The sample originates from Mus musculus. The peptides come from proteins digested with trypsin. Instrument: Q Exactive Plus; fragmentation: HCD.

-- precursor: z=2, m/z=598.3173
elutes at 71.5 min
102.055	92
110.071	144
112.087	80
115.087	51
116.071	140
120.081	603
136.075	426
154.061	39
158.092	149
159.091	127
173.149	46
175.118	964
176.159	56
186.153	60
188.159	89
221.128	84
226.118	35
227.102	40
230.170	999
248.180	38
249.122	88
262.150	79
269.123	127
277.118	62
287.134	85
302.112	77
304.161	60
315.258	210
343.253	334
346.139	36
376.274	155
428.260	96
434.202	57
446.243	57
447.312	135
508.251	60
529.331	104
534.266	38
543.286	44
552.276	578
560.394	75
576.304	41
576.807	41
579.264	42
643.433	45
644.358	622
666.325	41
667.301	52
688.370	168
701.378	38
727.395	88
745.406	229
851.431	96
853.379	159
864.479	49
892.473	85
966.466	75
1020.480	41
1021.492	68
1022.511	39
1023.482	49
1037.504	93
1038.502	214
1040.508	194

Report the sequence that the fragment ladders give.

The precursor has m/z 598.3173 and charge 2+, which gives a neutral mass of 1194.620 Da.

Stepping through the y ions from the C-terminus, beginning from water plus a proton (19.018):
y1 175.118: +156.100 = R
y2 304.161: +129.043 = E
y4 552.276: +248.115 = a gap that fits F + T (order open)
y5 667.301: +115.025 = D
y6 853.379: +186.078 = W
MH+ exceeds the last y ion by 342.25, corresponding to L/I with the terminal +229.16

Beginning at a proton (1.007), read the b ions from the N-terminus:
b1 343.253: +342.246 = L/I with the terminal +229.16
b2 529.331: +186.078 = W
b3 644.358: +115.027 = D
b4 745.406: +101.048 = T
b5 892.473: +147.067 = F
The gap from the last b ion to the whole peptide (MH+, less water) is 285.14, which corresponds to a gap that fits E + R, or V + W (order open)

Answer: the peptide is [+229.1629]-LWDTFER, with calculated mass 1194.624 Da. The masses do not tell L from I, so that choice is not read from the ladders.

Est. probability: 0.99
Fragment ions: immonium E 102.055; immonium R-17 112.087; immonium F 120.081; y1-17 158.092; immonium W 159.091; y1 175.118; internal-TF-28 221.128; intact tag 230.170; internal-TF 249.122; internal-FE 277.118; y2-17 287.134; internal-WD 302.112; y2 304.161; a1 315.258; b1 343.253; y3-17 434.202; b2 529.331; y4-18 534.266; y4 552.276; b3 644.358; y5 667.301; b4-18 727.395; b4 745.406; y6 853.379; a5 864.479; b5 892.473